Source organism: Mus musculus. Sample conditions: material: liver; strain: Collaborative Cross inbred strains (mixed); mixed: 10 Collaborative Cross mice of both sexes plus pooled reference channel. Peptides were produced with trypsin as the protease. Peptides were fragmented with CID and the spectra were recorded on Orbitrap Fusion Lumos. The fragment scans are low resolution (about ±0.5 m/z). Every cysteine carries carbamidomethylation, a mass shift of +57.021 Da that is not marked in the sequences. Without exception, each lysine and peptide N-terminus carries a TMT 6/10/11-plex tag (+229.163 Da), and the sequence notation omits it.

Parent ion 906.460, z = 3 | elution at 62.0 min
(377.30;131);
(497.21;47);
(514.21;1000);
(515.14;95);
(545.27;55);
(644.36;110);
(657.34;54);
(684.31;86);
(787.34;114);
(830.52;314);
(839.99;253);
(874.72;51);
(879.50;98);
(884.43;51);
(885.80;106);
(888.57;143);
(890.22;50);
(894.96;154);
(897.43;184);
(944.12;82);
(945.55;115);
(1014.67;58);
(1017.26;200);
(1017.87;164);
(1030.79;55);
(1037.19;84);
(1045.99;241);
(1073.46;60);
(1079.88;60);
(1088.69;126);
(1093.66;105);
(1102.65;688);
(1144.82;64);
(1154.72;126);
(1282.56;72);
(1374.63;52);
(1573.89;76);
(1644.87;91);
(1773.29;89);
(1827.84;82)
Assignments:
ion	m/z
y4	514.21
y6	684.31
y8	945.55
y9	1073.46
b1	377.30
b3	545.27
b4	644.36
b6	830.52
b9	1154.72
b10	1282.56
b12	1573.89
b12^2	787.34
b13	1644.87
b15^2	944.12
b16^2	1017.87
b17^2	1045.99
b18^2	1102.65
y4-NH3	497.21
b17-H2O^2	1037.19
b18-H2O^2	1093.66
y4+i	515.14
Proposed peptide: FPAVGEPNIQQYAQNM[Oxidation]GLPQNR (very high)
Elemental formula: C116[13C]4H186N33[15N]O36S | Calculated monoisotopic mass: 2716.3594 Da | Cleavages seen: 13 of 21 | From protein: UDP-N-acetylglucosamine--peptide N-acetylglucosaminyltransferase 110 kDa subunit (Ogt, Q8CGY8) | Protein positions: 878-899 | Species: Mus musculus | Precursor neutral mass: 2716.358 Da